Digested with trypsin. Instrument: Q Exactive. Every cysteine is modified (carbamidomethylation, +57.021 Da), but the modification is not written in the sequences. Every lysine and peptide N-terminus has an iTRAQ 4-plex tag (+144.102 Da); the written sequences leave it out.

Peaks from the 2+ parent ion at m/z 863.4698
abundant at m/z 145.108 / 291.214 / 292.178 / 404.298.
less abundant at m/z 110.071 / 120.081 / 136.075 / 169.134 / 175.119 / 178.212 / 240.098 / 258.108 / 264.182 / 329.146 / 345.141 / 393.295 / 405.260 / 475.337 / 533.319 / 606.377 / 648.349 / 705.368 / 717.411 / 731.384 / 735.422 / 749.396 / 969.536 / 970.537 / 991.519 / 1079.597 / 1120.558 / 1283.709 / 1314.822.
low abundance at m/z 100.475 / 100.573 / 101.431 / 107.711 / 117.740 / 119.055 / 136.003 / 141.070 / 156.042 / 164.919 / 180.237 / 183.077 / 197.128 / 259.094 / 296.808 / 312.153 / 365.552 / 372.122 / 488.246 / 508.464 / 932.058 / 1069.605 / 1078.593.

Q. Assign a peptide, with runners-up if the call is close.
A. {"FLQDTIEEMALK": "99%"}

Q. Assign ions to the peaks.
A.
  291.214 y1 +K
  404.298 y2 +L
  475.337 y3 +A
  606.377 y4 +M
  735.422 y5 +E
  1078.593 y8 +TIE
  292.178 b1 +F
  405.260 b2 +L
  533.319 b3 +Q
  648.349 b4 +D
  749.396 b5 +T
  991.519 b7 +IE
  1120.558 b8 +E
  717.411 y5-H2O
  731.384 b5-H2O
  264.182 a1
  259.094 internal EE
  345.141 internal QDT
  120.081 imm. F
  145.108 cleaved tag
  1079.597 y8 M+1

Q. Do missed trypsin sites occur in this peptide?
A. Missed cleavages: none.

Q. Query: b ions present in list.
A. b1, b2, b3, b4, b5, b7 and b8.

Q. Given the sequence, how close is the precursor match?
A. Error -0.7 ppm vs. calculated m/z 863.4704.